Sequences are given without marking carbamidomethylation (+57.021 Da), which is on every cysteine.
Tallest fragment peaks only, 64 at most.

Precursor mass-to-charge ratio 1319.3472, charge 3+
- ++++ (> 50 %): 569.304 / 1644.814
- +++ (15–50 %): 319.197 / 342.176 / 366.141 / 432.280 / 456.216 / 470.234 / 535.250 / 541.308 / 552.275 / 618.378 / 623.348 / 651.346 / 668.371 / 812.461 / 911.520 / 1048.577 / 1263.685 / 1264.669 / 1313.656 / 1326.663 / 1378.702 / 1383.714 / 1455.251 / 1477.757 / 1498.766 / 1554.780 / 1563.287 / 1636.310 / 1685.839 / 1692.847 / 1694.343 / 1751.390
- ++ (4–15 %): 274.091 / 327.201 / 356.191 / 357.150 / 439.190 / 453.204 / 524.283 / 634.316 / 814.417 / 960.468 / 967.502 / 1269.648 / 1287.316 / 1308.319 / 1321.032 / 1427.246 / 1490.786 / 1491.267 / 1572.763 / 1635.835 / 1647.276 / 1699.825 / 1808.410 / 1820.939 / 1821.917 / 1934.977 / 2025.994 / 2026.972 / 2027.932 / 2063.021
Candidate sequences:
- VNQNLVYESGSLNFSKLEIQSQVDSQHVGHSVLTAK [confident, 99%]
Modified residues: none
Intensity explained: 78%
Bonds covered: 22 of 35
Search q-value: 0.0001
Taxon: Homo sapiens
Measured neutral mass: 3955.020 Da
Peak annotations: 319.197 is y3; 432.280 is y4; 618.378 is y6; 812.461 is y8; 911.520 is y9; 1048.577 is y10; 1263.685 is y12; 1378.702 is y13; 1477.757 is y14; 1692.847 is y16; 1820.939 is y17; 967.502 is y18 2+; 2063.021 is y19; 1269.648 is y23 2+; 1326.663 is y24 2+; 1455.251 is y27 2+; 1498.766 is y28 2+; 1563.287 is y29 2+; 1644.814 is y30 2+; 1694.343 is y31 2+; 342.176 is b3; 456.216 is b4; 569.304 is b5; 668.371 is b6; 960.468 is b8; 1572.763 is b28 2+; 623.348 is y12-H2O 2+; 1554.780 is y29-NH3 2+; 1635.835 is y30-H2O 2+; 1636.310 is y30-NH3 2+; 1685.839 is y31-NH3 2+; 439.190 is b4-NH3; 552.275 is b5-NH3; 651.346 is b6-NH3; 814.417 is b7-NH3; 541.308 is a5; 1313.656 is precursor-NH3 3+; 327.201 is int. NLV; 356.191 is int. QNL; 357.150 is int. NQN; 470.234 is int. NQNL

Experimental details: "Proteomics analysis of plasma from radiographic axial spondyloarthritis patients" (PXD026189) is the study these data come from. Species sampled: Homo sapiens. Experimental condition: material: depleted plasma; treatment: adalimumab; clinical group: axial spondyloarthritis, non-responder. Digest: trypsin. Spectra were acquired on Q Exactive HF.